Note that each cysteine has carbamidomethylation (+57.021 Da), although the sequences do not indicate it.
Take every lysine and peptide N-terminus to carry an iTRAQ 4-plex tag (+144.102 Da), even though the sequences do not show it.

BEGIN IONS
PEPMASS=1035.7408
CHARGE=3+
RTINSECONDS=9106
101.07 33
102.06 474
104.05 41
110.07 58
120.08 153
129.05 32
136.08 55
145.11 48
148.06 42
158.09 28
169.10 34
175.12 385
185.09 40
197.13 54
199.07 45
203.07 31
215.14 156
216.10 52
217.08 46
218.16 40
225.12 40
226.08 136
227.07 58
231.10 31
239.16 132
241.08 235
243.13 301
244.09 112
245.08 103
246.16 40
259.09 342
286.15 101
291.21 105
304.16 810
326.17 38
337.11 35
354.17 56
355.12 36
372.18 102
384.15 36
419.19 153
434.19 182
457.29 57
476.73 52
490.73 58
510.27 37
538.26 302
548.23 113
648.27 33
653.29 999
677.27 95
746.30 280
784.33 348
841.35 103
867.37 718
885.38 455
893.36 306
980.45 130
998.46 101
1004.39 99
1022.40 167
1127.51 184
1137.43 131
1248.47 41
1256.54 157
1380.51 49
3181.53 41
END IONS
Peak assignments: immonium E (102.06), immonium M (104.05), immonium F (120.08), immonium Y (136.08), cleaved tag (145.11), y1-NH3+ (158.09), y1+ (175.12), internal TL-H2O (197.13), internal TL (215.14), internal EN-CO (216.10), internal ED-CO (217.08), a1+ (218.16), internal LE-H2O (225.12), internal EN-H2O (226.08), internal ED-H2O (227.07), internal EE-CO (231.10), internal EE-H2O (241.08), internal LE (243.13), internal EN (244.09), internal ED (245.08), b1+ (246.16), internal EE (259.09), y2-H2O+ (286.15), y2+ (304.16), internal LEE-H2O (354.17), internal LEE (372.18), y3+ (419.19), a3+ (510.27), b3+ (538.26), y4+ (548.23), b4+ (653.29), y5+ (677.27), y6-H3PO4+ (746.30), b5+ (784.33), b6-H2O+ (867.37), b6+ (885.38), y7-H3PO4+ (893.36), b7-H2O+ (980.45), b7+ (998.46), y8-H3PO4+ (1022.40), b8+ (1127.51), y9-H3PO4+ (1137.43), b9+ (1256.54), y11-H3PO4+ (1380.51)
Best hit: TYEDMTLEELEENEDEFS(ph)EEDER
Estimated probability: 99%
Intensity explained: 86%
Bond coverage: 13 of 22
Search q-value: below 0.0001
From protein: Phosducin-like protein 3 (Pdcl3, Q8BVF2)
Taxon: Mus musculus

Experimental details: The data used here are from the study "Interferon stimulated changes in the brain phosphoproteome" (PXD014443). Organism(s): Mus musculus. The sample was digested using trypsin. Spectra from Q Exactive.